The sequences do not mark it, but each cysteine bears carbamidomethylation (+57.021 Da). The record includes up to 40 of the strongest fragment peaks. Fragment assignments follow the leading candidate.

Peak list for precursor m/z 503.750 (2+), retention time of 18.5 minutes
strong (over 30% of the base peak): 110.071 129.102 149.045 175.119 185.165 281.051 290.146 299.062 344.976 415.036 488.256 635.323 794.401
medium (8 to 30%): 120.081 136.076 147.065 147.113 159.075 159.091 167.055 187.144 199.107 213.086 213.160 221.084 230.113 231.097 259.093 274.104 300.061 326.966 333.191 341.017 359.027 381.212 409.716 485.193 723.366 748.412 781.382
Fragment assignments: [(175.119, "y1 +R"), (488.256, "y4 +AQN"), (635.323, "y5 +F"), (748.412, "y6 +I"), (259.093, "b2 +EE"), (231.097, "a2"), (120.081, "immonium F")]
Leading candidate: EEIFAQNR
Conf.: high
Other possibilities: none in contention
Formula: C43H67N13O15
Monoisotopic mass: 1005.4880 Da
Explained intensity: 19%
Backbone bonds with an ion: 4 of 7
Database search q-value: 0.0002
From protein: Myosin heavy chain 14 (MYH14, A0AAA9S4Q7)
Position in protein: 1781-1788
Organism: Bos taurus

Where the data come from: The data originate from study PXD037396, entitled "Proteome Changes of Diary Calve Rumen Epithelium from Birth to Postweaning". Source species: Bos taurus. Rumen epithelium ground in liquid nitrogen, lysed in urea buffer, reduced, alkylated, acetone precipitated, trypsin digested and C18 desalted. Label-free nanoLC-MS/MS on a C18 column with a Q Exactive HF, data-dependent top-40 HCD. Experimental condition: strain: Holstein; material: rumen epithelium. Protease used: trypsin. For these measurements the instrument was Q Exactive HF and fragmentation was done by HCD.